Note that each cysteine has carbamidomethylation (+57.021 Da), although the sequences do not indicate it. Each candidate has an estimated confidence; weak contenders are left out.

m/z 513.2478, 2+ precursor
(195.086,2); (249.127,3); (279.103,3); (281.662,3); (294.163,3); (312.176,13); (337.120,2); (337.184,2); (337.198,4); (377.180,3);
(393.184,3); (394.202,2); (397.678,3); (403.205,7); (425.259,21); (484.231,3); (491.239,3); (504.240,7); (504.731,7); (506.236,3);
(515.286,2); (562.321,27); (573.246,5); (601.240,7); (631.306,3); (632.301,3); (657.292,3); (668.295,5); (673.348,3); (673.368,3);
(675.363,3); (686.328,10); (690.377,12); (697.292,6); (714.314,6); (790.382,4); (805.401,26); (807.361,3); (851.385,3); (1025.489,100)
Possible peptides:
  GYDQHLHR [99%]
PTMs: none | Calculated monoisotopic mass: 1024.4839 Da | Precursor error: -2.8 ppm | Explained intensity: 77% | Backbone bonds with an ion: 6 of 7 | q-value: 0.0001 | Neutral mass: 1024.481 Da
Interpreted peaks:
(195.086,2) ?; (249.127,3) ?; (279.103,3) ?; (281.662,3) y4^2+; (294.163,3) y2-H2O; (312.176,13) y2; (337.120,2) ?; (337.184,2) y5-NH3^2+; (337.198,4) ?; (377.180,3) ?;
(393.184,3) ?; (394.202,2) y6-H2O^2+; (397.678,3) ?; (403.205,7) y6^2+; (425.259,21) y3; (484.231,3) ?; (491.239,3) ?; (504.240,7) p-H2O^2+; (504.731,7) p-NH3^2+; (506.236,3) ?;
(515.286,2) ?; (562.321,27) y4; (573.246,5) ?; (601.240,7) b5; (631.306,3) ?; (632.301,3) ?; (657.292,3) ?; (668.295,5) ?; (673.348,3) y5-NH3; (673.368,3) ?;
(675.363,3) ?; (686.328,10) ?; (690.377,12) y5; (697.292,6) b6-NH3; (714.314,6) b6; (790.382,4) ?; (805.401,26) y6; (807.361,3) ?; (851.385,3) b7; (1025.489,100) p

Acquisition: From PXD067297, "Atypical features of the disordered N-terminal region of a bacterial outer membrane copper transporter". The biological source of the sample is Caulobacter vibrioides NA1000. Caulobacter vibrioides strains with mutated or truncated PcoB (outer membrane copper transporter) and PcoA were compared by proteomics of periplasmic/outer membrane fractions. The study asks how the PcoB N-terminal domain affects PcoA and PcoB abundance and stability. Sample details: strain: NA1000; medium: PYE. Digested with trypsin. Instrument of acquisition: timsTOF Pro.